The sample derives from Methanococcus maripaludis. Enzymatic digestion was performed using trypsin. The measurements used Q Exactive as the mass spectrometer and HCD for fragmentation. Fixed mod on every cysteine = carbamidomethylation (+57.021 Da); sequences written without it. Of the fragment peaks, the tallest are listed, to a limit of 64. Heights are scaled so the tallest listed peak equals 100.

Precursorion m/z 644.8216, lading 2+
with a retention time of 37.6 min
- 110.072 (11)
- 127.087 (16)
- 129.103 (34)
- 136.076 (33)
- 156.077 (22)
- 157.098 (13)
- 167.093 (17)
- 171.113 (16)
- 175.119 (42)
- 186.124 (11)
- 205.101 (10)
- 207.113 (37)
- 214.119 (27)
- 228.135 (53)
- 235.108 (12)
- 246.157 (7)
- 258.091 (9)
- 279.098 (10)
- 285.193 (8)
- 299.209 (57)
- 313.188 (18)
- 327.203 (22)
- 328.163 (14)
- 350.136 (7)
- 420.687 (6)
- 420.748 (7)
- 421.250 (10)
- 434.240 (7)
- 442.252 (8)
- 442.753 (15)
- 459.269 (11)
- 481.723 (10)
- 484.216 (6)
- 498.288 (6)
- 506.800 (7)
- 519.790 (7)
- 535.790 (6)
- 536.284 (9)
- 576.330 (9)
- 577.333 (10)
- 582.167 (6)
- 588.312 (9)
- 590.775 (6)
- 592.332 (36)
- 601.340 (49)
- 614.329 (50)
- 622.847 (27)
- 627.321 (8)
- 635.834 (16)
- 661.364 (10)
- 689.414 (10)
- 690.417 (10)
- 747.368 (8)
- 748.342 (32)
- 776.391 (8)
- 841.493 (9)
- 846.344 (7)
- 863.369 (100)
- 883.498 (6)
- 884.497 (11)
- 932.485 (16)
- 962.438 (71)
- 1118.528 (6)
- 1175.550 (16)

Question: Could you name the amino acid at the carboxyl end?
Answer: It is arginine (R).

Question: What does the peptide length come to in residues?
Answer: The peptide is 12 residues long.

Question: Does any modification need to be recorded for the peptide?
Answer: Nope.

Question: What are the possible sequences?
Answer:
1. IGGVVDCENVAR: 0.99

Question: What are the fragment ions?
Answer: b2 171.113, y1 175.119, int. GGV 214.119, b3 228.135, y2 246.157, a4 299.209, int. GGVV 313.188, b4 327.203, y4 459.269, y8 2+ 481.723, y5 588.312, y6 748.342, y7-NH3 846.344, y7 863.369, y8 962.438, y10 1118.528, y11 1175.550

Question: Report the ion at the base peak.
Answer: The ion y7 gives the peak at m/z 863.369; it corresponds to the last 7 residues (DCENVAR), charge 1+.

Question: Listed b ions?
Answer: b2, b3 and b4.

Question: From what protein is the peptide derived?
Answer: CoB--CoM heterodisulfide reductase iron-sulfur subunit A (HNP87_000913, A0A7J9PBD2), residues 17 to 28 (other genes whose proteins hold it: 5).

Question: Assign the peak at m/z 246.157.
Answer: mz=246.157; ion=y2; description=the last 2 residues (AR), charge 1+